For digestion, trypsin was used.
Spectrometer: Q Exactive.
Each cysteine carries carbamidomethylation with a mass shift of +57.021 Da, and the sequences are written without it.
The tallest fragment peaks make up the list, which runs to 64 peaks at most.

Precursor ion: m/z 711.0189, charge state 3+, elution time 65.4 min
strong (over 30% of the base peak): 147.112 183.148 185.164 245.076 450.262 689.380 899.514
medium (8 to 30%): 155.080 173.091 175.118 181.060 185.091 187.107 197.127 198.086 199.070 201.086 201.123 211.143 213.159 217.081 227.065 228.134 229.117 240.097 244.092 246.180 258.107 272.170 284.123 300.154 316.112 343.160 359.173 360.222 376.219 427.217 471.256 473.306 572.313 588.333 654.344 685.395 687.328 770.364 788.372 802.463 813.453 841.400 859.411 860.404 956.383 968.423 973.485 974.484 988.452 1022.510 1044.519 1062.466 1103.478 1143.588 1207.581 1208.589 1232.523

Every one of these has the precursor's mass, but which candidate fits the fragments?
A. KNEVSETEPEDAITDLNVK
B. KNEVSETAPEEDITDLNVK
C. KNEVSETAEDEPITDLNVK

(C)
Counting the matched b and y ions gives 10 for A, 11 for B and 17 for C.

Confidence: very strong, 99%
Fragment annotation: {"y1": 147.11, "int TA-H2O": 155.08, "int TA": 173.09, "int PI-CO": 183.15, "int VS": 187.11, "int SE-H2O": 199.07, "int AE": 201.09, "int EV-CO": 201.12, "int PI": 211.14, "int SE": 217.08, "int ED-H2O": 227.07, "int LN": 228.13, "int EV": 229.12, "int NE": 244.09, "int ED": 245.08, "y2": 246.18, "int AED": 316.11, "int NEV": 343.16, "y3": 360.22, "int PITD": 427.22, "y8^2": 450.26, "b4": 471.26, "y4": 473.31, "y5": 588.33, "int PITDLN": 654.34, "b6": 687.33, "y6": 689.38, "b7-H2O": 770.36, "b7": 788.37, "y7": 802.46, "b8-H2O": 841.40, "b8": 859.41, "y8": 899.51, "b9": 988.45, "b10": 1103.48, "y10": 1143.59, "b11": 1232.52}
Likely also present: VLYACQLTAQPR (2+), giving y1 175.12, b2 213.16, y2 272.17, b3 376.22, y5 572.31, y6 685.40, y7 813.45, y8 973.49, y9 1044.52, y10 1207.58